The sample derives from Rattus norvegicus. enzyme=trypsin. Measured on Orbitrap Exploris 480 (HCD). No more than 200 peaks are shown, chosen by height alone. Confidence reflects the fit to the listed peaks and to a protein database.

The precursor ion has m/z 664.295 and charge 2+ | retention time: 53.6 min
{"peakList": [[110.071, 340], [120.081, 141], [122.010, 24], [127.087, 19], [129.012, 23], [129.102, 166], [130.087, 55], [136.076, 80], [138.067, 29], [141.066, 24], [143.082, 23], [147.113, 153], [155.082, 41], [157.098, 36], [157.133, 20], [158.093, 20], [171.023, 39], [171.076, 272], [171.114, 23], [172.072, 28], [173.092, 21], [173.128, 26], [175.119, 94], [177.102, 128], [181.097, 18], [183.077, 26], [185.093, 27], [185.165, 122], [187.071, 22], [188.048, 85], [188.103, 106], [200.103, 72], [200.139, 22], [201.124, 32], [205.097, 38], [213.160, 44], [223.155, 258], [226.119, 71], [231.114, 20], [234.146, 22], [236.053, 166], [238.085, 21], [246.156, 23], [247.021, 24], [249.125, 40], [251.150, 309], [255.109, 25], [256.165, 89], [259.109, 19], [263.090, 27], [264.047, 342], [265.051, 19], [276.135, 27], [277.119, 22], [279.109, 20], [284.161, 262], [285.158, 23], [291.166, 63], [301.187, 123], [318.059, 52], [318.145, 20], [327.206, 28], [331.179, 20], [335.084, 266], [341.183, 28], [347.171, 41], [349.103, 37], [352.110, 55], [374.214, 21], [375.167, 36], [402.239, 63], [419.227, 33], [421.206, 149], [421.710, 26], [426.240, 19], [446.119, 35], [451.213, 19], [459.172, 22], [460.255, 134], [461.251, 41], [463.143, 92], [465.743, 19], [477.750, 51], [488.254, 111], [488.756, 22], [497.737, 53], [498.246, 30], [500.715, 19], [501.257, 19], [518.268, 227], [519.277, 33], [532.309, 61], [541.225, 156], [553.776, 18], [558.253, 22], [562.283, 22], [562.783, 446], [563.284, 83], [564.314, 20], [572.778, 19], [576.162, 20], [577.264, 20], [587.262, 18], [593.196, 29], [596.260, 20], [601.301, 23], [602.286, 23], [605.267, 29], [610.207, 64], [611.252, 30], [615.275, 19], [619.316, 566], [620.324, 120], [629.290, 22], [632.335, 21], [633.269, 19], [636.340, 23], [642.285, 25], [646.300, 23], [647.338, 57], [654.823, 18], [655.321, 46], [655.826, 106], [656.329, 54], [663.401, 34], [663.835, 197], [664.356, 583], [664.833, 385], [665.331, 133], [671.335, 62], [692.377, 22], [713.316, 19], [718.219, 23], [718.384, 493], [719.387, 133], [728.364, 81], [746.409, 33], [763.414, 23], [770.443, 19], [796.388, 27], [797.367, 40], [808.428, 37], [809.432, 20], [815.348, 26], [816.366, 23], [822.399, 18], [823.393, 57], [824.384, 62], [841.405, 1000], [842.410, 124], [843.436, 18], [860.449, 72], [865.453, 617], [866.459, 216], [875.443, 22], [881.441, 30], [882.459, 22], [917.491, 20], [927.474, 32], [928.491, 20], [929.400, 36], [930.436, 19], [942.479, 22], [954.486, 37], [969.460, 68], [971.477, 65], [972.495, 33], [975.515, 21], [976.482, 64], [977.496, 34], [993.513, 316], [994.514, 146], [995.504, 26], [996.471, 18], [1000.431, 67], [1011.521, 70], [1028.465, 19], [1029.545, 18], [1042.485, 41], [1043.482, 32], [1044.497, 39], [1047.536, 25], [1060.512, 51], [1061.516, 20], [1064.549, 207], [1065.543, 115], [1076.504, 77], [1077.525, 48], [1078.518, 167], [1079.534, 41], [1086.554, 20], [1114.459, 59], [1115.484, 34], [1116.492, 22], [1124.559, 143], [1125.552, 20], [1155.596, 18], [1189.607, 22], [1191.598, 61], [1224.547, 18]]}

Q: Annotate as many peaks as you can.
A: 120.081: imm(F); 158.093: y1-NH3; 175.119: y1; 236.053: a2; 246.156: y2; 247.021: b2-NH3; 264.047: b2; 265.051: b2 iso1; 318.059: b3-NH3; 335.084: b3; 347.171: internal AQF; 349.103: internal C[Methylthio]AQ; 374.214: y3; 446.119: b4-NH3; 461.251: y4; 463.143: b4; 488.254: y9-H2O 2+; 488.756: y9-H2O 2+ iso1; 518.268: y5; 601.301: y6-H2O; 602.286: y6-NH3; 610.207: b5; 619.316: y6; 620.324: y6 iso1; 718.384: y7; 719.387: y7 iso1; 865.453: y8; 866.459: y8 iso1; 976.482: y9-NH3; 993.513: y9; 994.514: y9 iso1; 1064.549: y10; 1065.543: y10 iso1

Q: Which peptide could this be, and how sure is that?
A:
- NC[Methylthio]AQFVTGSQAR, probability 90%